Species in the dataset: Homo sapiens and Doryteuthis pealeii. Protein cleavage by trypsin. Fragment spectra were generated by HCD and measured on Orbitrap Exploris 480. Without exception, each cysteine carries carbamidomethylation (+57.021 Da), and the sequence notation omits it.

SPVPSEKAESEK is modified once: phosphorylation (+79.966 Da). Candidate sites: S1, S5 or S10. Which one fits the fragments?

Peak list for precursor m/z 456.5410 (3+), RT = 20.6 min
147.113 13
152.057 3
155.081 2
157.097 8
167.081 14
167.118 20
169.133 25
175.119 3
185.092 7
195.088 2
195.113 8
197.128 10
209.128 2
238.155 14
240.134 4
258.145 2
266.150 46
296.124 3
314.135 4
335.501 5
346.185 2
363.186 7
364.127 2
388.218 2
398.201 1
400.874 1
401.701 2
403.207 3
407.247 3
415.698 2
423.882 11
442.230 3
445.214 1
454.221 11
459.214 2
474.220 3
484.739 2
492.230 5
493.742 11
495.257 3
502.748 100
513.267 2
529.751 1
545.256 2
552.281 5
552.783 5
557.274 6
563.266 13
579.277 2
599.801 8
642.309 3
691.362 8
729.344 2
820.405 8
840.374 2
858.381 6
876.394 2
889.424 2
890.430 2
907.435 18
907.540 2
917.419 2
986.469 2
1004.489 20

Position of the modification: S1. Written out: S[Phospho]PVPSEKAESEK. Supporting ion data: y9(2+) at 502.748, y10(2+) at 552.281 and y9 at 1004.489. Fit: S1, not S5. For y9(2+) at 502.748, y5 at 563.266 and y9 at 1004.489, S1 gives a match and placement on S10 gives none.

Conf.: 99%
Annotated peaks: y9(2+) 502.748, b3-98 266.150, int PV-28 169.133, y9 1004.489, y8 907.435, b2-98 167.081, y5 563.266, y1 147.113, y9-18(2+) 493.742, precursor-98(3+) 423.882, y8(2+) 454.221, int PV 197.128, int PS-28 157.097, y6 691.362, y7 820.405, y3 363.186, int PS 185.092, b8-18 858.381, y10(2+) iso1 552.783, y9(3+) 335.501, y4 492.230, y10(2+) 552.281, int PSE 314.135, int PSE-18 296.124, int PSEK 442.230, y4-18 474.220, int PSEKAE 642.309, b3 364.127, y8-18 iso1 890.430, y2-18 258.145, y8-18 889.424, y7-18(2+) 401.701, y5-18 545.256, y6(2+) 346.185, int PSEKA 513.267, b6-98 579.277, y8-18(2+) 445.214, y11(3+) 400.874